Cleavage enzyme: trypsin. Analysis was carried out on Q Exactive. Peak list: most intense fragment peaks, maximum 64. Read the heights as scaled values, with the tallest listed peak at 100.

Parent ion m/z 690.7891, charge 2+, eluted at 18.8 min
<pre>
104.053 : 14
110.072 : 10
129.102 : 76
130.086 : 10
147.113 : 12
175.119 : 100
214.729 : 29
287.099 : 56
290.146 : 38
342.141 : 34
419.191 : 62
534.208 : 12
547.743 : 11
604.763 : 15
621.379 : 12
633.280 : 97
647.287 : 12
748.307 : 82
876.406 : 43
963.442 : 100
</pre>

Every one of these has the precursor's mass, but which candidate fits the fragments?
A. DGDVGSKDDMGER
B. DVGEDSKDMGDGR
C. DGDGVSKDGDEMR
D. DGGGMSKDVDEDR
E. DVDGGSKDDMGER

Option D: DGGGMSKDVDEDR. Per candidate, the matched b and y ions number 3 for A, 2 for B, 3 for C, 10 for D and 2 for E.

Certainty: almost certain, 99%
Fragment annotation:
  175.119 y1
  290.146 y2
  419.191 y3
  534.208 y4
  633.280 y5
  876.406 y7
  963.442 y8
  547.743 y9++
  604.763 y11++
  287.099 b4
  104.053 Imm-M